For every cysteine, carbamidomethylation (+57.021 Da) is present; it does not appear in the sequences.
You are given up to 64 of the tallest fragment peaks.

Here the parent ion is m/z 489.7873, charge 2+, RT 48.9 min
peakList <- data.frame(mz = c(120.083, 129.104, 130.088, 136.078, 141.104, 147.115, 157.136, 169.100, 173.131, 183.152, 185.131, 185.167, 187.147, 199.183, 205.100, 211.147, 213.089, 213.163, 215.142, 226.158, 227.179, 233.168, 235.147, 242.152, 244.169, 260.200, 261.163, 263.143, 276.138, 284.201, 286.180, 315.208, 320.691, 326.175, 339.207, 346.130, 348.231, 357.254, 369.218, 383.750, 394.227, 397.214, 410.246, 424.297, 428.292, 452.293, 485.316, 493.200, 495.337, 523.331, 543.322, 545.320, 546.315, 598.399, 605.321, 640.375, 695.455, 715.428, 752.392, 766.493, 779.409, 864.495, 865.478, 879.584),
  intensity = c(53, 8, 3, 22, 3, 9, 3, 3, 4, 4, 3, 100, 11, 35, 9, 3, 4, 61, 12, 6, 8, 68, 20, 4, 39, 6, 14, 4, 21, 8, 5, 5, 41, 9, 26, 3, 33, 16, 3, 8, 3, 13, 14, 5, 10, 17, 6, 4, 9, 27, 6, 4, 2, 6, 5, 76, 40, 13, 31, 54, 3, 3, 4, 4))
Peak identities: y1 +K 147.12, y2 +L 260.20, y5 +SEE 605.32, y6 +F 752.39, y7 +I 865.48, b2 +LI 227.18, y1-H2O 129.10, y1-NH3 130.09, a2 199.18, immonium F 120.08
Call: LIFSEELK
Chance of being right: 90%
Formula: C46H75N9O14; Precursor mass error: +17.0 ppm; Matched intensity: 15%; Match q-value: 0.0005; Source protein: SRPBCC domain-containing protein (RAK27_02930, A0AAW9JZM3); Position in protein: 102-109; Species: Carnobacterium maltaromaticum; Residues the ladder does not order: S4-E6
Looks chimeric with: VIAPLQIPK, charge 2, m/z 489.83; its peaks: b2 213.16, y2 244.17, b3 284.20, y3 357.25, y4 485.32, y5 598.40, y6 695.46, y7 766.49, y8 879.58

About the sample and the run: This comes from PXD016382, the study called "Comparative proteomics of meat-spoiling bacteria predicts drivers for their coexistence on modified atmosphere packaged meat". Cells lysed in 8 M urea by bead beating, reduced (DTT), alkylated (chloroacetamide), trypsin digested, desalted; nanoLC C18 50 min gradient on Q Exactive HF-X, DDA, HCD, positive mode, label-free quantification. The sample: material: bacterial cells; medium: meat simulation medium; time: exponential growth phase. Enzyme used for proteolysis: trypsin. Fragmentation by HCD; spectra measured on Q Exactive HF-X.